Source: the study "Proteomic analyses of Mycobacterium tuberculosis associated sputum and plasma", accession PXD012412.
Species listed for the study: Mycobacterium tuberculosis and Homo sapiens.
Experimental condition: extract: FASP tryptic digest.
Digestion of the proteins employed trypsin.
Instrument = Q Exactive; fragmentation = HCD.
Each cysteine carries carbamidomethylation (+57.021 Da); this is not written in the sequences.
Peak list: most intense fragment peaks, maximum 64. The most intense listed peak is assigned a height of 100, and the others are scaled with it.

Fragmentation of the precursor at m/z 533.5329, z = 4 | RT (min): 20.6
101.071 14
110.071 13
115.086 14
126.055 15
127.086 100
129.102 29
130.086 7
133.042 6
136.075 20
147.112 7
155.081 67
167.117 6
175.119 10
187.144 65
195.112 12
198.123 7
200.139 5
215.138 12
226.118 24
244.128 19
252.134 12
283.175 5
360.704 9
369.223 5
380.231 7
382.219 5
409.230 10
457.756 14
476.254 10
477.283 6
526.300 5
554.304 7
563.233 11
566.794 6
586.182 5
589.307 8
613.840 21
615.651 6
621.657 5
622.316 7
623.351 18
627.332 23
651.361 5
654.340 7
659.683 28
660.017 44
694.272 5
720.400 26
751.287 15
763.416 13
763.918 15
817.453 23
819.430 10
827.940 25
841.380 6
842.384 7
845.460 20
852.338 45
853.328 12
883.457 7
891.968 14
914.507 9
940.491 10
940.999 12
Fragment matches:
147.112,y1 +K
623.351,y5
720.400,y6 +P
360.704,y6^2
819.430,b13^2
130.086,y1-NH3
477.283,y4-NH3
Peptide call: (carb)-NLLLEEIRWSNPEFSLK
P(correct): 35%
Competing matches: n/a